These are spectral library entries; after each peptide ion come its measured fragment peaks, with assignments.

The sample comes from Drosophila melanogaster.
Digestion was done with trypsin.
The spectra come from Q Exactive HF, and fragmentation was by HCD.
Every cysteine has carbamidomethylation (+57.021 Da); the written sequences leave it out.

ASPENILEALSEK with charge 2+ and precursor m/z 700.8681
789.436 -> 10000 y7
218.573 -> 8687
1016.564 -> 6777 y9
621.834 -> 5996 y11++
341.146 -> 5659 int PEN
227.103 -> 4910 int PE
1146.616 -> 4180
199.109 -> 3328 int PE-CO
676.356 -> 3276 y6
1145.605 -> 2920 y10
363.185 -> 2812 y3
147.113 -> 2563 y1
547.314 -> 2563 y5
902.519 -> 2512 y8
454.230 -> 2341 int PENI
1147.601 -> 2279
426.236 -> 1970
933.519 -> 1906
129.103 -> 1903 y1-H2O
337.152 -> 1779
355.162 -> 1719
832.484 -> 1653
120.081 -> 1591
319.162 -> 1421
204.135 -> 1379
719.395 -> 1356
130.087 -> 1343 y1-NH3
136.076 -> 865
217.133 -> 840
1242.662 -> 837 y11
476.274 -> 828 y4
215.139 -> 826
131.082 -> 728 a2
226.120 -> 706
573.808 -> 704
374.170 -> 674
613.326 -> 668 y11-NH3++
302.765 -> 657
276.155 -> 657 y2
159.092 -> 653
Estimated confidence: high, 99%